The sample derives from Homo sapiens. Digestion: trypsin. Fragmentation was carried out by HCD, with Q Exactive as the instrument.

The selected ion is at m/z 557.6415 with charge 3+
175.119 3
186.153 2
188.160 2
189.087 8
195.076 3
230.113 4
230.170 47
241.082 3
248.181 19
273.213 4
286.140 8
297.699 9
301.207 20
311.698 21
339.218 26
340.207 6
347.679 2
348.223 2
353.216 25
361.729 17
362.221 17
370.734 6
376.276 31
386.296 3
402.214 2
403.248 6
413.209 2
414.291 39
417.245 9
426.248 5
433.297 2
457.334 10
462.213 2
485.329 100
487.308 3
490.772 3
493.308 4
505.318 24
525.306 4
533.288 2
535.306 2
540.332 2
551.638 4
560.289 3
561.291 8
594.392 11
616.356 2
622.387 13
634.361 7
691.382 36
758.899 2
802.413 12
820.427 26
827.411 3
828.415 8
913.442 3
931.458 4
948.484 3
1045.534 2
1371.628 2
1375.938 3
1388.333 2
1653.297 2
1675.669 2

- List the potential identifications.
  [+229.1629]-ALAHTQEGEEK[+229.1629], probability 99%

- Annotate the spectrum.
  485.329 -> b3, 230.170 -> intact tag, 414.291 -> b2, 691.382 -> y4, 376.276 -> y1, 820.427 -> y5, 353.216 -> b5-H2O++, 505.318 -> y2, 311.698 -> b4++, 301.207 -> b1, 362.221 -> b5++, 622.387 -> b4, 802.413 -> y5-H2O, 594.392 -> a4, 457.334 -> a3, 417.245 -> b6-H2O++, 634.361 -> y3, 426.248 -> b6++, 551.638 -> precursor-H2O+++, 931.458 -> y6-NH3, 230.113 -> int TQ, 273.213 -> a1, 948.484 -> y6, 386.296 -> a2, 490.772 -> b7++, 487.308 -> y2-H2O, 616.356 -> y3-H2O

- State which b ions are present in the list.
  b1, b2, b3, b4, b5, b6 and b7.

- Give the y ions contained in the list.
  y1, y2, y3, y4, y5 and y6.

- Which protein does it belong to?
  Protein SCAF11 (SCAF11, Q99590), residues 288 to 298.

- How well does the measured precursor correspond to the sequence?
  Taking 557.6420 as the calculated m/z, the error equals -0.9 ppm.